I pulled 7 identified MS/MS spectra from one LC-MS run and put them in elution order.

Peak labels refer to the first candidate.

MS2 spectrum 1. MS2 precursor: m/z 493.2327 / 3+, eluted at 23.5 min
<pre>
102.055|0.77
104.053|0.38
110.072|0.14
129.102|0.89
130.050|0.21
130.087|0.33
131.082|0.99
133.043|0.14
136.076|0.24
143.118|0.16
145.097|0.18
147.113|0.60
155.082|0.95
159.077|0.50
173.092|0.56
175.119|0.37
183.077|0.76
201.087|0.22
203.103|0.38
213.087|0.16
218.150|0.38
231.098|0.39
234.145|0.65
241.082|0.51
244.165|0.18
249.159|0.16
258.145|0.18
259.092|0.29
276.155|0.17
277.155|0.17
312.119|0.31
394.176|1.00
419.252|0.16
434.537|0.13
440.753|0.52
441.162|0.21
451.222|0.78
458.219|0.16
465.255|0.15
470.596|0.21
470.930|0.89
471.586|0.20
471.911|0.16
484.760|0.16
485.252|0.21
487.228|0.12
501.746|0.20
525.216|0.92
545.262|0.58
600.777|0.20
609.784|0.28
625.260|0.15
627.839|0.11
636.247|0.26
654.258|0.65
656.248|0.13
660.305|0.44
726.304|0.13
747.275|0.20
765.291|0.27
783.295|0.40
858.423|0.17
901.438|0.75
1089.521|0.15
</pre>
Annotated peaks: imm. E at 102.055; y1-H2O at 129.102; y1-NH3 at 130.087; a2 at 131.082; y1 at 147.113; b2 at 159.077; y3²⁺ at 203.103; y2-H2O at 258.145; y2 at 276.155; y8²⁺ at 451.222; precursor-H2O³⁺ at 487.228; y9²⁺ at 501.746; y10²⁺ at 545.262; y11-H2O²⁺ at 600.777; y11²⁺ at 609.784; y12²⁺ at 660.305; y8 at 901.438; y10 at 1089.521
Putative IDs: {"SATESTPGERGEEK": "secure"}
Elemental formula: C58H96N18O27
Precursor error: +4.8 ppm
Explained intensity: 35%
Protein's organism: Homo sapiens

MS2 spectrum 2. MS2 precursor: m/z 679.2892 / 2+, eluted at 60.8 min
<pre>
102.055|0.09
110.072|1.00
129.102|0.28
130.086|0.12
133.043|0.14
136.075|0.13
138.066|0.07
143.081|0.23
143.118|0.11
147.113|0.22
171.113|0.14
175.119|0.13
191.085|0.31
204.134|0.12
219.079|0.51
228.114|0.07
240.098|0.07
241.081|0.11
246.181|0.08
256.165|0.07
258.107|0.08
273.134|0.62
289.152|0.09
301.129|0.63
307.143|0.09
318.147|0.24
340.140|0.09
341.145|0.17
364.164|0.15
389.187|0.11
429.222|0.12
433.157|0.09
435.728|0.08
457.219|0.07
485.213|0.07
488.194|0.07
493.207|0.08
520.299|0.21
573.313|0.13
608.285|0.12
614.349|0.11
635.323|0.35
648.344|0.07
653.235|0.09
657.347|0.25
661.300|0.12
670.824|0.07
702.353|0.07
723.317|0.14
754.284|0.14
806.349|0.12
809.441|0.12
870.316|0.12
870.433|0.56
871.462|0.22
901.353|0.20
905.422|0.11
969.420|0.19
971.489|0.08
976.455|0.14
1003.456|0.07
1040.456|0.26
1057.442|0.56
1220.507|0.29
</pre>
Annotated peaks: imm. E at 102.055; imm. H at 110.072; y1-H2O at 129.102; y1-NH3 at 130.086; imm. C(cam) at 133.043; imm. Y at 136.075; y1 at 147.113; a2 at 273.134; b2 at 301.129; y2 at 307.143; b3-H2O at 340.140; y3 at 364.164; a4 at 429.222; b4 at 457.219; y4 at 493.207; y5 at 653.235; y6 at 754.284; y7 at 901.353; y9 at 1057.442; y10 at 1220.507
Putative IDs: {"HYGVFTC(cam)EGC(cam)K": "secure"}
Elemental formula: C58H84N16O18S2
Precursor error: +3.5 ppm
Explained intensity: 44%
Protein's organism: Homo sapiens

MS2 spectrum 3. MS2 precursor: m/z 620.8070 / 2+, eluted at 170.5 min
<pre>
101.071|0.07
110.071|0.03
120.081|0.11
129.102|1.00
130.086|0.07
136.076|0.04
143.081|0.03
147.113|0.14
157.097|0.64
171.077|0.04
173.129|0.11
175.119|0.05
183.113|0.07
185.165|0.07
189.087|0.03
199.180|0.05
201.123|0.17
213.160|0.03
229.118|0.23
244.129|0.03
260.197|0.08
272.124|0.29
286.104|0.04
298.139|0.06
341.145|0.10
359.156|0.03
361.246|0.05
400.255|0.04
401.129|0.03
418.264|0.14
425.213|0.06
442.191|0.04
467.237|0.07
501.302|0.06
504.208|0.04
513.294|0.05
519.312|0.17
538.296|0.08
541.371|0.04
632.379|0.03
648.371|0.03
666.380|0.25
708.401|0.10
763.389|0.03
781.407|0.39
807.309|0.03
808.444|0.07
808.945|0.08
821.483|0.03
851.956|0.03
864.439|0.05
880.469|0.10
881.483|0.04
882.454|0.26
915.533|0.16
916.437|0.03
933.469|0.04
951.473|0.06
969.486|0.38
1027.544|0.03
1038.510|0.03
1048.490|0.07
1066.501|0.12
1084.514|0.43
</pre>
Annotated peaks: imm. F at 120.081; a1 at 129.102; y1-NH3 at 130.086; y1 at 147.113; b1 at 157.097; int(ST-H2O) at 171.077; int(ST) at 189.087; a2 at 244.129; y2 at 260.197; b2 at 272.124; b3-H2O at 341.145; b3 at 359.156; y3 at 361.246; y4-H2O at 400.255; y4 at 418.264; b4-H2O at 442.191; y5-H2O at 501.302; y5 at 519.312; y6-H2O at 648.371; y6 at 666.380; y7 at 781.407; y8-H2O at 864.439; y8 at 882.454; y9-H2O at 951.473; y9 at 969.486; y10-H2O at 1066.501; y10 at 1084.514
Putative IDs: {"(carb)-LDSTDFTGTIK": "secure"}
Elemental formula: C53H85N13O21
Precursor error: +0.9 ppm
Explained intensity: 68%
Protein's organism: Homo sapiens

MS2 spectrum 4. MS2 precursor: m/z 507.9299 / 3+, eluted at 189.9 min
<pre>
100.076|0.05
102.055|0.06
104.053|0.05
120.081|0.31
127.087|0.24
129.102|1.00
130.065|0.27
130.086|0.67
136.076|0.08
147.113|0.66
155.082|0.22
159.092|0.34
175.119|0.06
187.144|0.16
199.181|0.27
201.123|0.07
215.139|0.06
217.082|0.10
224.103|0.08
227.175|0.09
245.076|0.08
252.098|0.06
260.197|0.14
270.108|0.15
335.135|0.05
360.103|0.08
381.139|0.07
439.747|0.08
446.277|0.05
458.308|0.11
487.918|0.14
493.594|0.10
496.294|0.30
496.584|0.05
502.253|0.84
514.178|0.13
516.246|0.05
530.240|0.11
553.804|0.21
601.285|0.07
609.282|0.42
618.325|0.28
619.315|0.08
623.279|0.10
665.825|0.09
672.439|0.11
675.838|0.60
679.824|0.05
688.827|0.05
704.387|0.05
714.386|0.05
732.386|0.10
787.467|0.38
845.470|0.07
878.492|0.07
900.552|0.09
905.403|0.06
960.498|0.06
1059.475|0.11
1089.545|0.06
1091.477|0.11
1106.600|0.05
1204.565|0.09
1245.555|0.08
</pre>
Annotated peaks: imm. E at 102.055; imm. F at 120.081; y1-H2O at 129.102; y1-NH3 at 130.086; y1 at 147.113; imm. W at 159.092; int(DE-CO) at 217.082; int(DE) at 245.076; y2 at 260.197; b2-NH3 at 270.108; int(DED) at 360.103; y6²⁺ at 439.747; y3 at 446.277; y7²⁺ at 496.294; precursor-NH3³⁺ at 502.253; b4-NH3 at 514.178; b8-NH3²⁺ at 530.240; y8²⁺ at 553.804; y9²⁺ at 618.325; b9-NH3²⁺ at 623.279; y10²⁺ at 675.838; b10-NH3²⁺ at 679.824; y5-NH3 at 714.386; y6 at 878.492; b8-NH3 at 1059.475; y8 at 1106.600; b9-NH3 at 1245.555
Putative IDs: {"(carb)-KDEDLFREWLK": "secure"}
Elemental formula: C69H104N18O21
Precursor error: +3.6 ppm
Explained intensity: 61%
Protein's organism: Homo sapiens

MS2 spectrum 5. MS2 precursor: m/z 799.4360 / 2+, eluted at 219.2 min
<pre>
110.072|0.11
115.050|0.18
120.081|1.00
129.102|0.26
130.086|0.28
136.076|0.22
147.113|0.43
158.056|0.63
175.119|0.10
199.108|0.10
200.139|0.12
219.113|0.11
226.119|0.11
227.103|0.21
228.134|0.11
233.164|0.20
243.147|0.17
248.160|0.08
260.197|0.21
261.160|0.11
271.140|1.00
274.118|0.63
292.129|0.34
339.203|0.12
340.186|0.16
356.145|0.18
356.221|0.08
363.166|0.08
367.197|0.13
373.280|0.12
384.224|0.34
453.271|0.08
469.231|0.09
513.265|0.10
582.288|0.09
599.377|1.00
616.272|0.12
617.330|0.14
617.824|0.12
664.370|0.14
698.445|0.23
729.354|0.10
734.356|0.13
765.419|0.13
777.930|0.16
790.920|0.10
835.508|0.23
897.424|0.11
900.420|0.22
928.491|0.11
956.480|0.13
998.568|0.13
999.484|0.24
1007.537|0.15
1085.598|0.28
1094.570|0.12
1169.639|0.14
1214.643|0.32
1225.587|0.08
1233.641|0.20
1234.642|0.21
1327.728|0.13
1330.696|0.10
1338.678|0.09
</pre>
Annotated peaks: imm. H at 110.072; y1-H2O at 129.102; y1-NH3 at 130.086; imm. Y at 136.076; y1 at 147.113; b1 at 158.056; int(PE-CO) at 199.108; int(PE) at 227.103; a2 at 243.147; y2 at 260.197; b2 at 271.140; int(PEL) at 340.186; int(LLE) at 356.221; b3-NH3 at 367.197; y3 at 373.280; b3 at 384.224; int(PELI) at 453.271; b4 at 513.265; b5-H2O at 582.288; y5 at 599.377; y11²⁺ at 664.370; y6 at 698.445; precursor-NH3²⁺ at 790.920; y7 at 835.508; b7 at 900.420; y8 at 998.568; b8 at 999.484; y9 at 1085.598; y10 at 1214.643; b10 at 1225.587; y11 at 1327.728; b11 at 1338.678
Putative IDs: {"(carb)-NLLESYHVPELIK": "secure"}
Elemental formula: C73H116N18O22
Precursor error: +3.9 ppm
Explained intensity: 58%
Protein's organism: Homo sapiens

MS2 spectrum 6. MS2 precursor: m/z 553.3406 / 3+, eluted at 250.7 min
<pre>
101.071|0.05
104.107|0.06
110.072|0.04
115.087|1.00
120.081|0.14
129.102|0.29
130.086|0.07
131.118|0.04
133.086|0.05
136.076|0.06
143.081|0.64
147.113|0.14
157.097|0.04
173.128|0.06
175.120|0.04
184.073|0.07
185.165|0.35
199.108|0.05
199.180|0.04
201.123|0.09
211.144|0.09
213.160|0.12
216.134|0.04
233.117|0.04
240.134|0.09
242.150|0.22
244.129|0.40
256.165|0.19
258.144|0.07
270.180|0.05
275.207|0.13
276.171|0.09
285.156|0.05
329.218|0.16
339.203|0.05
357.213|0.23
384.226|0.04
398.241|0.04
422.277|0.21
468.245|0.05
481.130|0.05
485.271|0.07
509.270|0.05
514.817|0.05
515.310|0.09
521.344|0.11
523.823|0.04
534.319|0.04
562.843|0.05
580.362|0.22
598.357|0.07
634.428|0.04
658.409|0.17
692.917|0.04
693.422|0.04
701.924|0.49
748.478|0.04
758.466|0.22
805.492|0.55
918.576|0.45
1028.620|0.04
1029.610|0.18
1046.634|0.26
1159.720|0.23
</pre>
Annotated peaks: imm. Q at 101.071; a1 at 115.087; imm. F at 120.081; y1-H2O at 129.102; y1-NH3 at 130.086; b1 at 143.081; y1 at 147.113; int(GV) at 157.097; int(IS-CO) at 173.128; int(VL-CO) at 185.165; int(IS) at 201.123; int(VL) at 213.160; int(ISG-H2O) at 240.134; int(LQ) at 242.150; int(SGV) at 244.129; b2 at 256.165; int(ISG) at 258.144; int(GVL) at 270.180; y2 at 275.207; int(FK) at 276.171; int(LGN) at 285.156; int(ISGV) at 357.213; int(GNIV) at 384.226; int(GVLQ) at 398.241; y3 at 422.277; y9-NH3²⁺ at 515.310; y4 at 521.344; y9²⁺ at 523.823; y10²⁺ at 580.362; y5 at 634.428; y12²⁺ at 658.409; y13-H2O²⁺ at 692.917; y13-H2O²⁺ isotope at 693.422; y13²⁺ at 701.924; y6 at 748.478; y14²⁺ at 758.466; y7 at 805.492; y8 at 918.576; y9-NH3 at 1029.610; y9 at 1046.634; y10 at 1159.720
Putative IDs: {"(carb)-VISGVLQLGNIVFKK": "secure"}
Elemental formula: C77H132N20O20
Precursor error: +4.4 ppm
Explained intensity: 86%
Protein's organism: Homo sapiens

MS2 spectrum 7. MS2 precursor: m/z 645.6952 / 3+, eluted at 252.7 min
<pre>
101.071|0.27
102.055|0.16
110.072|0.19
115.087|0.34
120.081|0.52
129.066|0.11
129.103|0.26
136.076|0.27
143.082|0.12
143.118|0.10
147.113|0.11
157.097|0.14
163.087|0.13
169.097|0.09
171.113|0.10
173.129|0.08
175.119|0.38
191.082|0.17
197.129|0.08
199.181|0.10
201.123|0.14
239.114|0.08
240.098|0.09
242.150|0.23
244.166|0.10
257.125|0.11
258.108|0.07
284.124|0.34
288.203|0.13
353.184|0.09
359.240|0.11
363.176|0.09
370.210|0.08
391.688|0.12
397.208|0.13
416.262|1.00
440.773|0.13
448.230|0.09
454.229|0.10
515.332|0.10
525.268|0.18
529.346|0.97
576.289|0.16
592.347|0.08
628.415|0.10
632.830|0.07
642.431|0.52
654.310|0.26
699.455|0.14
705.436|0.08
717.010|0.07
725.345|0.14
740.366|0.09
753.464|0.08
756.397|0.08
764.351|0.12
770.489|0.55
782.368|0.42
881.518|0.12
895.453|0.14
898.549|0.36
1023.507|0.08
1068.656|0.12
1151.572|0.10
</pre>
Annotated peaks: imm. Q at 101.071; imm. E at 102.055; a1 at 115.087; b1 at 143.082; y1 at 175.119; int(GAE-H2O) at 240.098; int(LGA) at 242.150; int(GAE) at 258.108; int(PAD) at 284.124; y2 at 288.203; y3 at 359.240; int(LQQ) at 370.210; int(PADL) at 397.208; y4 at 416.262; int(PADLG) at 454.229; int(PADLGA) at 525.268; y5 at 529.346; y6 at 642.431; y7-NH3 at 753.464; y7 at 770.489; y8-NH3 at 881.518; y8 at 898.549; y10 at 1068.656
Putative IDs: {"(carb)-VPADLGAEAGLQQLLGALR": "secure"}
Elemental formula: C84H143N25O27
Precursor error: +2.7 ppm
Explained intensity: 53%
Protein's organism: Homo sapiens

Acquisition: This one is from Homo sapiens. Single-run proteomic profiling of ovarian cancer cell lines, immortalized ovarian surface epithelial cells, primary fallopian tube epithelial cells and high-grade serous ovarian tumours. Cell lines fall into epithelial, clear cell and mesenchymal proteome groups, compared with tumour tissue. The digest was prepared with trypsin. The method of fragmentation was HCD.